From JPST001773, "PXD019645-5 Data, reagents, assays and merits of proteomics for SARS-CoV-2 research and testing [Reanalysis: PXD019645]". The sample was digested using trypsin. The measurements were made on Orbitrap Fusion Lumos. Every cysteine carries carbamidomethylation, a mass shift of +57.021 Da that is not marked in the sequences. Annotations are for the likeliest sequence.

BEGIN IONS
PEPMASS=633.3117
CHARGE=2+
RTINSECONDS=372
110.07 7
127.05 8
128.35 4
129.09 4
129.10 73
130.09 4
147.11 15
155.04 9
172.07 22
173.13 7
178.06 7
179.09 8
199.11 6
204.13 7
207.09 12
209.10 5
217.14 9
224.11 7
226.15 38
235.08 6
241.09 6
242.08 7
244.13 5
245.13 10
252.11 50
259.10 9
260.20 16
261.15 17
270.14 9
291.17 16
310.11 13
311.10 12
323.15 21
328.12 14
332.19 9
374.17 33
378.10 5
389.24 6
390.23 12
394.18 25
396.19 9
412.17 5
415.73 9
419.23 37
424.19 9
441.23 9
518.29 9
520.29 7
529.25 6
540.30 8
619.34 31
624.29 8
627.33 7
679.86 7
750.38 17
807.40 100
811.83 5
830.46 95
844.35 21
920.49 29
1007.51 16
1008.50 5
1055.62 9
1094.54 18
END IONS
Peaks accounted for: y1 at 147.11 | y2 at 261.15 | y3 at 332.19 | y4 at 419.23 | y5 at 518.29 | y6 at 619.34 | y7 at 750.38 | y8 at 807.40 | y9 at 920.49 | y10 at 1007.51 | y11 at 1094.54 | b2 at 172.07 | b3 at 259.10 | y1-H2O at 129.10 | y1-NH3 at 130.09 | y2-NH3 at 244.13 | b2-NH3 at 155.04 | b3-H2O at 241.09 | b3-NH3 at 242.08 | b4-H2O at 328.12
Peptide call: GNSSLGMTVSANK
P(correct): 0.99
Next best: none
Elemental formula: C50H88N16O20S
Theoretical neutral mass: 1264.6082 Da
Precursor mass error: +0.6 ppm
Matched intensity: 44%
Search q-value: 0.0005
Precursor neutral mass: 1264.609 Da